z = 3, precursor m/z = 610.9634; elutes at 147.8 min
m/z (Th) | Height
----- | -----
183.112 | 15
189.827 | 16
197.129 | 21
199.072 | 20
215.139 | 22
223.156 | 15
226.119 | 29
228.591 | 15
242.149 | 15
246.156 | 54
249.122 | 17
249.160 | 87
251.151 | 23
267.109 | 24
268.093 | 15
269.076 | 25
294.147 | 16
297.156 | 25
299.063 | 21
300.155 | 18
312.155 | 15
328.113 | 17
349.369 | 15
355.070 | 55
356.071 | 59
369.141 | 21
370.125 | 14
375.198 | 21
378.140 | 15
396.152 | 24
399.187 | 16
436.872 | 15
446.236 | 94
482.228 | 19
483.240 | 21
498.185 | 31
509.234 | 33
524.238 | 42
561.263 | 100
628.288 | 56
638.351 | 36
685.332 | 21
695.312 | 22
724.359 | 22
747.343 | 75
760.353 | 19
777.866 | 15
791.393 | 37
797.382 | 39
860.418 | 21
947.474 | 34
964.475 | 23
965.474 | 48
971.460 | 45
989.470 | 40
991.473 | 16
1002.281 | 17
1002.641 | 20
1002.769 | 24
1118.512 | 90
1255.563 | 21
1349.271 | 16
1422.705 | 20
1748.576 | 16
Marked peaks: y2 246.156, a2 249.160, y3 375.198, internal HEE-H2O 378.140, internal HEE 396.152, y4 446.236, internal LHEE 509.234, y5 561.263, y10 2+ 628.288, y6 747.343, y12 2+ 777.866, y7 860.418, b7 971.460, y8 989.470, y9 1118.512, y10 1255.563
Leading candidate: IYWLHEELWDAEAR
Confidence: 0.99
Modifications: none
Elemental formula: C86H119N21O24
Mass error: -2.9 ppm
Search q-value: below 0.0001
Residues whose order the peaks leave open: I1-Y2, W3-L4, A13-R14

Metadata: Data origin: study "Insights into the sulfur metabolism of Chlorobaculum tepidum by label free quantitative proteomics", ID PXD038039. The sample comes from Chlorobaculum tepidum TLS. The sample: material: whole cell lysate; time: 40 hours post incubation. Protein digestion was performed with trypsin. The spectra were recorded with HCD fragmentation.